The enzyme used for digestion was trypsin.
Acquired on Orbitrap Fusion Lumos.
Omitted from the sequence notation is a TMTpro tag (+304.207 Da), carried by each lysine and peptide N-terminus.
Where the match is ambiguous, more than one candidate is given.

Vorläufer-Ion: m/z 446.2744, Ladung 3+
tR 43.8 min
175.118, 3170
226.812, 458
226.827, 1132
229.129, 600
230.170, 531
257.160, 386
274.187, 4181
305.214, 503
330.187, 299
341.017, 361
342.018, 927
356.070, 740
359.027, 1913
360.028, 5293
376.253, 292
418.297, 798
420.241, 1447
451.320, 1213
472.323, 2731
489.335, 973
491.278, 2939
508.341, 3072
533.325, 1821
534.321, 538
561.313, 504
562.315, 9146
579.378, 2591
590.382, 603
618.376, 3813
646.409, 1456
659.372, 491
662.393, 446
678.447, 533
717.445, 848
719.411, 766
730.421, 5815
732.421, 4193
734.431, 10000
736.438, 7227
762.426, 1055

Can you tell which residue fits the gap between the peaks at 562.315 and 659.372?
The peaks are 97.057 apart, matching proline (P) with residue mass 97.053.

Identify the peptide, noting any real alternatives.
ADAPVAGK [very high]

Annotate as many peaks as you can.
305.214: intact tag | 376.253: b1 | 451.320: y1 | 491.278: b2 | 508.341: y2 | 534.321: a3 | 562.315: b3 | 579.378: y3 | 659.372: b4 | 678.447: y4